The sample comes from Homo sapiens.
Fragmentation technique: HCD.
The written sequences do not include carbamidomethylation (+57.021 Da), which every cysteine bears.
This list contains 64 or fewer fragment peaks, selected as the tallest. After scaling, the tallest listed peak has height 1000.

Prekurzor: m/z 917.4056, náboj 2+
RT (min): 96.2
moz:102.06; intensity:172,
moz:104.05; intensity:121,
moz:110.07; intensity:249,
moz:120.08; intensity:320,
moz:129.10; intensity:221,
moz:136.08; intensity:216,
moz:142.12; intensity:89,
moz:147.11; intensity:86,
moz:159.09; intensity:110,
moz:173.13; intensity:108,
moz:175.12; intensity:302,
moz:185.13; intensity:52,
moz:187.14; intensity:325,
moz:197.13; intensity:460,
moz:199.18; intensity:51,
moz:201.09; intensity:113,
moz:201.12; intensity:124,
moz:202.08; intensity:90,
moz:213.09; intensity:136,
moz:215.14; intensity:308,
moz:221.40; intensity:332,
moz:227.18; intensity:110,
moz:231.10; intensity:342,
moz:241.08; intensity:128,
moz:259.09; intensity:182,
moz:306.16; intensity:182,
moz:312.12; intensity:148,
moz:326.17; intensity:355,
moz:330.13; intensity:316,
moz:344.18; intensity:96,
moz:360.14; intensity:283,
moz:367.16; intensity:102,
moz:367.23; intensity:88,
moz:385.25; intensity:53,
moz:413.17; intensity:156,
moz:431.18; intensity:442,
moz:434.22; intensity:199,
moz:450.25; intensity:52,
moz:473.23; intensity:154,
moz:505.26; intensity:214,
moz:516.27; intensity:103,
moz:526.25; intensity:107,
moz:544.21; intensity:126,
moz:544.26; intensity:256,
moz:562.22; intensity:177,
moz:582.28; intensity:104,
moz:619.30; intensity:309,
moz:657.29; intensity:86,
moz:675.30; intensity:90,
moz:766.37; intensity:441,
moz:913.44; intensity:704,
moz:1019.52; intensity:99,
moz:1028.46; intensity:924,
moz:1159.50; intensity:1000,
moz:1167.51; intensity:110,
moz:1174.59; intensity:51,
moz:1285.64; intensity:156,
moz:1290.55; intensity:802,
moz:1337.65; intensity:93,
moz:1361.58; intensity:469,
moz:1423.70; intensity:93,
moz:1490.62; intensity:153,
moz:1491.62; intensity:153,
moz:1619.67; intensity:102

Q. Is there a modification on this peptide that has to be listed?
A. No, there is none to report.

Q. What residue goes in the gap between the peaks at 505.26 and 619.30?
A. Peak-to-peak difference 114.04; matches asparagine (N), residue mass 114.04.

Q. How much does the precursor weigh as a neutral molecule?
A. Result 1832.797 Da; calc: (m/z − 1.00728) × 2.

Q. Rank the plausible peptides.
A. ITEEAMMDFFNAQMR
Est. probability: 99%

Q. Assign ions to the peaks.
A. 175.12 y1 | 306.16 y2 | 434.22 y3 | 505.26 y4 | 619.30 y5 | 766.37 y6 | 913.44 y7 | 1028.46 y8 | 1159.50 y9 | 1290.55 y10 | 1361.58 y11 | 1490.62 y12 | 1619.67 y13 | 215.14 b2 | 344.18 b3 | 473.23 b4 | 544.26 b5 | 675.30 b6 | 197.13 b2-H2O | 326.17 b3-H2O | 526.25 b5-H2O | 657.29 b6-H2O | 187.14 a2 | 516.27 a5 | 201.09 int. EA | 213.09 int. TE-H2O | 231.10 int. TE | 241.08 int. EE-H2O | 259.09 int. EE | 312.12 int. EEA-H2O | 330.13 int. EEA | 360.14 int. TEE | 431.18 int. TEEA | 102.06 imm(E) | 104.05 imm(M) | 120.08 imm(F) | 1491.62 y12 M+1

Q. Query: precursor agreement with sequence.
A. The theoretical value, m/z 917.4021, yields a relative error of +3.9 ppm.

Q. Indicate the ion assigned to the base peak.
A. The m/z 1159.50 peak is y9, meaning the last 9 residues (MDFFNAQMR), charge 1+.